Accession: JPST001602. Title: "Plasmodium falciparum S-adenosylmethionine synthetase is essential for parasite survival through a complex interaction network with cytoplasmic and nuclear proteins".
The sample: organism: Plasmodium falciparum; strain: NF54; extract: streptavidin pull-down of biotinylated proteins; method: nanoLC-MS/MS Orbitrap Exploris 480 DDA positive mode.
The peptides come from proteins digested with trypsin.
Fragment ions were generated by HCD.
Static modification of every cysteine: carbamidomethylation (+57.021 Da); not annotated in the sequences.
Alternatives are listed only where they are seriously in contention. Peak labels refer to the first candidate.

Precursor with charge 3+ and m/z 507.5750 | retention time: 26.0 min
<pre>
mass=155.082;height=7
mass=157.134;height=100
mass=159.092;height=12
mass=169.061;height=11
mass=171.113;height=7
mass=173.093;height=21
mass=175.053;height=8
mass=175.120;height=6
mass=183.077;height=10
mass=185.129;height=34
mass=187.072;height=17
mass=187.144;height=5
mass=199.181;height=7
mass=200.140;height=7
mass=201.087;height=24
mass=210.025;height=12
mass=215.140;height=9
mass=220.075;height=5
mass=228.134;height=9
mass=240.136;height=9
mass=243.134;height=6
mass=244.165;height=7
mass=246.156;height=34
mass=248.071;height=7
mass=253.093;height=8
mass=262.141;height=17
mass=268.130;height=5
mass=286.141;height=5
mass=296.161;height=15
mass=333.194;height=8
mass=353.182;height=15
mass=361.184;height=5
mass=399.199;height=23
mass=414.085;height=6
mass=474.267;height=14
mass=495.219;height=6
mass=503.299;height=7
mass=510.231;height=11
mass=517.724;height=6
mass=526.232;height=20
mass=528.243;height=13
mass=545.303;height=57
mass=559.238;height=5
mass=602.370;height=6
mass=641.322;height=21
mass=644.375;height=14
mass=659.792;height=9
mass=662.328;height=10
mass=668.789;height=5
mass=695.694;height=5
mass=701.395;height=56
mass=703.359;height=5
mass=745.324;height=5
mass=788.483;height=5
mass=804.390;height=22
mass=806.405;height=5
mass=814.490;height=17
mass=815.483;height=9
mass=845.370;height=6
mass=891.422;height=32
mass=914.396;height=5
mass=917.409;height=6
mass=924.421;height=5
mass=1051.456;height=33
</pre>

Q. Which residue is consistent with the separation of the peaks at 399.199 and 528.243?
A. The gap is 129.044, which matches glutamate (E), residue mass 129.043.

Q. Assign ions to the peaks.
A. 262.14 is y2 +DK | 399.20 is y3 +H | 528.24 is y4 +E | 641.32 is y5 +L | 804.39 is y6 +Y | 891.42 is y7 +S | 1051.46 is y8 +C | 526.23 is y8 2+ | 185.13 is b2 +AL | 510.23 is y4-H2O | 659.79 is y11-H2O 2+ | 296.16 is b3-H2O | 353.18 is b4-H2O | 157.13 is a2 | 169.06 is int EG-H2O | 187.07 is int EG | 215.14 is int LE-CO | 220.08 is int CS-CO | 243.13 is int LE | 248.07 is int CS | 253.09 is int HD | 268.13 is int EGV-H2O | 286.14 is int EGV | 495.22 is int LEHD

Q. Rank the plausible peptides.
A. ALEGVCSYLEHDK
ID confidence: very strong